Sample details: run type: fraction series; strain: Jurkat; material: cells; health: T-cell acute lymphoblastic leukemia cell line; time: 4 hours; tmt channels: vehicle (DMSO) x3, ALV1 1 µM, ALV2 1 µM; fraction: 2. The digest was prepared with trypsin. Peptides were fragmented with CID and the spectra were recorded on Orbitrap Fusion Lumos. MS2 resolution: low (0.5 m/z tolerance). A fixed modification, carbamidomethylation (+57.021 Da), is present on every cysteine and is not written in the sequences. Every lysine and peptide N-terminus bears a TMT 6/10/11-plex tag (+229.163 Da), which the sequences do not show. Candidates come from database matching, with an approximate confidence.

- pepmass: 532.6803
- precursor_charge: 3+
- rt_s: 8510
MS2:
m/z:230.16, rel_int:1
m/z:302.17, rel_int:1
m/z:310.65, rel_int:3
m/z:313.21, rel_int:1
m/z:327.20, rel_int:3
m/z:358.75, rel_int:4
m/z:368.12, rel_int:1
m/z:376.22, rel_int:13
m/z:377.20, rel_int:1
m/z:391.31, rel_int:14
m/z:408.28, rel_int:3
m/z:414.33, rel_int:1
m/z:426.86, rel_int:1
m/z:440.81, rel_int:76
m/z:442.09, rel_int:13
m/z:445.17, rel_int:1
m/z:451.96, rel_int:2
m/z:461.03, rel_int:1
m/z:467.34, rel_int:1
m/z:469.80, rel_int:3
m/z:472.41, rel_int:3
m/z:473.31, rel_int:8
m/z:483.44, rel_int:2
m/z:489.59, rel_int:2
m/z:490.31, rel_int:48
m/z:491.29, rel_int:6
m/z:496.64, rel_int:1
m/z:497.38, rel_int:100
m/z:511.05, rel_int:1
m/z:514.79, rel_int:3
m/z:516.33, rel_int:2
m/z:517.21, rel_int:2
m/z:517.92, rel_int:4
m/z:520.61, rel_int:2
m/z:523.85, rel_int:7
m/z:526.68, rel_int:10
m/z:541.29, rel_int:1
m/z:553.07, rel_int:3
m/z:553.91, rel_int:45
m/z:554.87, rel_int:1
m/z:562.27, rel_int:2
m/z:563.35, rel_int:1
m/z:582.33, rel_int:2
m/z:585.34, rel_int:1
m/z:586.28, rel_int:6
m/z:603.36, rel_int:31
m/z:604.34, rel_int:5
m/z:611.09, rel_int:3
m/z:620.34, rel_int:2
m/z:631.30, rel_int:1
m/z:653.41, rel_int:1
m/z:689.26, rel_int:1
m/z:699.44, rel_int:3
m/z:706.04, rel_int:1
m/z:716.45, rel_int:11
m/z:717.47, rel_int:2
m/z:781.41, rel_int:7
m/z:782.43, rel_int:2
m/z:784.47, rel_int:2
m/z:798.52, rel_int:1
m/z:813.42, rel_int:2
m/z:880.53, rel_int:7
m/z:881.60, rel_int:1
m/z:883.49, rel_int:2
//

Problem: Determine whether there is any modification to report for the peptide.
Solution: No modification to report.

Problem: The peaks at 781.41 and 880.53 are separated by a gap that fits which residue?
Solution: The gap amounts to 99.12; the matching residue is valine (V) at residue mass 99.07.

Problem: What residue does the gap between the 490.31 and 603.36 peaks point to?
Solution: Gap: 113.05 | Match: leucine or isoleucine (L/I) | Residue mass: 113.08

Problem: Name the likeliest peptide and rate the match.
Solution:
- AIPAAQVILNK: 0.99

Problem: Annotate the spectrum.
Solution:
327.20,b5^2
358.75,y4^2
376.22,y1
377.20,y1 M+1
391.31,b6^2
408.28,y5^2
440.81,b7^2
473.31,y2-NH3
490.31,y2
491.29,y2 M+1
497.38,b8^2
526.68,parent-H2O^3
553.91,b9^2
582.33,b4
586.28,y3-NH3
603.36,y3
604.34,y3 M+1
611.09,b10^2
699.44,y4-NH3
716.45,y4
717.47,y4 M+1
781.41,b6
782.43,b6 M+1
880.53,b7
881.60,b7 M+1

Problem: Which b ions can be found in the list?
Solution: b4, b5, b6, b7, b8, b9 and b10.

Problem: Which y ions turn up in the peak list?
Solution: y1, y2, y3, y4 and y5.

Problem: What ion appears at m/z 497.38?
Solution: The peak at m/z 497.38 is b8^2: the first 8 residues (AIPAAQVI), charge 2+.